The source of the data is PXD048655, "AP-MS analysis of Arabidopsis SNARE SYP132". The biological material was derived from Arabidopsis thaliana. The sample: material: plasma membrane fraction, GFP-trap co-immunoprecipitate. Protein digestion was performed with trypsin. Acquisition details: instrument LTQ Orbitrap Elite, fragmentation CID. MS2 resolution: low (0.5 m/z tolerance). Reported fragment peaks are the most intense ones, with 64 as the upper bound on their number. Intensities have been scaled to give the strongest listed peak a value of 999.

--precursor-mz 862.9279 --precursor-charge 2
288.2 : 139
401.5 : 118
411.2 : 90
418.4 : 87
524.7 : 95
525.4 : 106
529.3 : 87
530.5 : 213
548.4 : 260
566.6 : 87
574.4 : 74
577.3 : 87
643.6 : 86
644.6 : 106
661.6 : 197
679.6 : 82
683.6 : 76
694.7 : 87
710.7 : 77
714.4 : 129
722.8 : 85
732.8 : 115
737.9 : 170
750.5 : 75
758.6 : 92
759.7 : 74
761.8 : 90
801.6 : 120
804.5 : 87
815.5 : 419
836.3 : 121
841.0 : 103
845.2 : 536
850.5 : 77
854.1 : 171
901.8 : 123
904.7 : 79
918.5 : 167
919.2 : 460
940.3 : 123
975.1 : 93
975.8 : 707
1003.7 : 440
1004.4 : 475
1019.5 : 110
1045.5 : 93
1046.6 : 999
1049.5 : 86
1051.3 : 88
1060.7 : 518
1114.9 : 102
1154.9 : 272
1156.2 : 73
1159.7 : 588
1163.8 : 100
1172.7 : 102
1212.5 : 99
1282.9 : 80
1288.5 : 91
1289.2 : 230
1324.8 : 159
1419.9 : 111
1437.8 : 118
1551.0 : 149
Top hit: SYSVELAC(+57.02)GDLEIIR
Certainty: 95%
Alternatives: SYSVELAC(+57.02)GDLEILR (5%)
I/L variants: identical fragment masses.
Precursor mass error: -2.2 ppm | Cleavages seen: 11 of 14 | Observed mass: 1723.841 Da
Explained peaks, taking the likeliest candidate:
y2 288.2
y3 401.5
y4 530.5
b5-H2O 548.4
b5 566.6
y5 643.6
b6-H2O 661.6
b6 679.6
y12(2+) 694.7
b7 750.5
y6 758.6
y7 815.5
prec-H2O(2+) 854.1
y8 975.8
y9 1046.6
y10 1159.7
b12 1324.8
b13-H2O 1419.9
b13 1437.8
b14 1551.0